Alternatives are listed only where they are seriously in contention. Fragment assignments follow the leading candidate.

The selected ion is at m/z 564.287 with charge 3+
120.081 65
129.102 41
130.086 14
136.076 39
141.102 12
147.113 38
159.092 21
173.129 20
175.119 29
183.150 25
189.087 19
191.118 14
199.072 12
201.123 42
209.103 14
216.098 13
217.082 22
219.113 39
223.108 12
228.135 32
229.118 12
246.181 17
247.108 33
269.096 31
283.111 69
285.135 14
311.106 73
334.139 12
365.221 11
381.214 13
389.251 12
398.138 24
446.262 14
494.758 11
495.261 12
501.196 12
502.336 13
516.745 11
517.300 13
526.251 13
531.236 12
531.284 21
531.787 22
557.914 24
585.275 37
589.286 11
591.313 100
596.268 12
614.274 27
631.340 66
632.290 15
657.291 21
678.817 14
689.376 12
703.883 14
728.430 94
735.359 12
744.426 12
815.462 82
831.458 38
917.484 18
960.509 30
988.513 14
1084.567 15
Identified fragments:
147.113,y1+ +K
246.181,y2+ +V
446.262,y4+ +AE
517.300,y5+ +A
631.340,y6+ +N
744.426,y7+ +L
831.458,y8+ +S
960.509,y9+ +E
217.082,b2+ +SE
632.290,b6+
129.102,y1-H2O+
130.086,y1-NH3+
199.072,b2-H2O+
501.196,b5-H2O+
614.274,b6-H2O+
189.087,a2+
Hits:
  SENTSLVESLNAAEVK | near certain
Molecular formula: C70H119N19O29 | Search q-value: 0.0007 | From protein: Nucleoprotein TPR (Mgtor, A1Z8P9) | Location: 1058-1073 | Protein's organism: Drosophila melanogaster | Order not fixed by the main ion series: S1-E2, N3-L6, A13-E14

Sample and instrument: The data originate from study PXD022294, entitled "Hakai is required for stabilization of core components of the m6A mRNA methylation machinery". The sample was obtained from Drosophila melanogaster. Sample details: strain: S2R+; material: cells; genotype: control knockdown (lacZ dsRNA). The peptides result from digestion with trypsin. Mass spectrometer: Q Exactive Plus. Fragmentation method: HCD.